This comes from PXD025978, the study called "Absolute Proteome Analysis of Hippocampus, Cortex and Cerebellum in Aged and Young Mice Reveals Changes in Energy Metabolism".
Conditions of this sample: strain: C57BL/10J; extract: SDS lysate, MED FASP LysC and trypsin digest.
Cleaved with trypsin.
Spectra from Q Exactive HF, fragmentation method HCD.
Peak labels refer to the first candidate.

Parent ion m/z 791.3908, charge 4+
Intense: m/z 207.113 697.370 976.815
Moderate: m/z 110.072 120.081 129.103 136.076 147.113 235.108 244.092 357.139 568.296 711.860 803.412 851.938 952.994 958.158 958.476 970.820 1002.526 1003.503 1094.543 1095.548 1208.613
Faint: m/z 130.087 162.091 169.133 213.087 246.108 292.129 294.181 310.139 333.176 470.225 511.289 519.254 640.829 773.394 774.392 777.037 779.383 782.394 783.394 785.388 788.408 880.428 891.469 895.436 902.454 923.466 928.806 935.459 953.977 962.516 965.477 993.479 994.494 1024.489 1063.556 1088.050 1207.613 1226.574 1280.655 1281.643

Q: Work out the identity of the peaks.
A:
* 147.113 = y1 +K
* 333.176 = y3 +GE
* 519.254 = y4 +W
* 1280.655 = y11
* 640.829 = y11 2+
* 697.370 = y12 2+ +I
* 803.412 = y14 2+ +PD
* 851.938 = y15 2+ +P
* 568.296 = y15 3+
* 902.454 = y16 2+ +T
* 952.994 = y17 2+ +T
* 1002.526 = y18 2+ +V
* 1095.548 = y19 2+ +W
* 928.806 = y25 3+
* 976.815 = y27 3+ +GS
* 235.108 = b2 +SF
* 292.129 = b3 +G
* 779.383 = b15 2+
* 129.103 = y1-H2O
* 130.087 = y1-NH3
* 207.113 = a2
* 213.087 = int PD
* 246.108 = int SGT
* 310.139 = int PPD
* 110.072 = Imm-H
* 120.081 = Imm-F

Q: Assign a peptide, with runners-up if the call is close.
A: SFGSGTELGHWVTTPPDIPGSRNLHWGEK - 99%

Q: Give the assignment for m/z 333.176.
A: That's y3 at m/z 333.176, in other words the last 3 residues (GEK), charge 1+.